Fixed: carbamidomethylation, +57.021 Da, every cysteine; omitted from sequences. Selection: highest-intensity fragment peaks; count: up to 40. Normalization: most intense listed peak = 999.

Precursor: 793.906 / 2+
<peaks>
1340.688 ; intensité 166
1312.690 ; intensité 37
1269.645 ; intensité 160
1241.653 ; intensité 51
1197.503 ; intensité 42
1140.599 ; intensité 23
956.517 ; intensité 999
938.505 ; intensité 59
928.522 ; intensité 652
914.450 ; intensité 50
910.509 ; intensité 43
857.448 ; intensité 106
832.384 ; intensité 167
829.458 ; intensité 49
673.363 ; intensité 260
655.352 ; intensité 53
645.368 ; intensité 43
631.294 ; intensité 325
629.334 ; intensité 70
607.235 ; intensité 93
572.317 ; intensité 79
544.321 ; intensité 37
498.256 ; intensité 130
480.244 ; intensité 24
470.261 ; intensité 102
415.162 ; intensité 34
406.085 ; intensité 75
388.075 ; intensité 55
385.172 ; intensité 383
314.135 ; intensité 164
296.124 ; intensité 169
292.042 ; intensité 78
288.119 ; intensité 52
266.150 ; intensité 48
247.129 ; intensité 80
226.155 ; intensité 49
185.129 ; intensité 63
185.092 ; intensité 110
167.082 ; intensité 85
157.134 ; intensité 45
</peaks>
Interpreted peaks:
247.129  y2
631.294  y6
914.450  y9
572.317  b5
673.363  b6
857.448  b8
956.517  b9
1140.599  b11
1269.645  b12
1340.688  b13
655.352  b6-H2O
938.505  b9-H2O
544.321  a5
645.368  a6
829.458  a8
928.522  a9
1241.653  a12
1312.690  a13
157.134  int. AL-CO
167.082  int. PS-H2O
185.092  int. PS
185.129  int. AL
288.119  int. SEA
296.124  int. PSE-H2O
314.135  int. PSE
385.172  int. PSEA
498.256  int. PSEAL
Sequence: TRSQVTPSVPSEALD (99%)
Modifications: none
Calculated mass: 1585.7948 Da
Intensity explained: 83%
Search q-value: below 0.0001
Order not fixed by the main ion series: T1-V5, P7-S8, P10-S11, L14-D15

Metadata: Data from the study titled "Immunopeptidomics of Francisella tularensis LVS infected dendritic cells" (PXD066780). The peptides were measured without protease digestion. The peptides were measured on Q Exactive.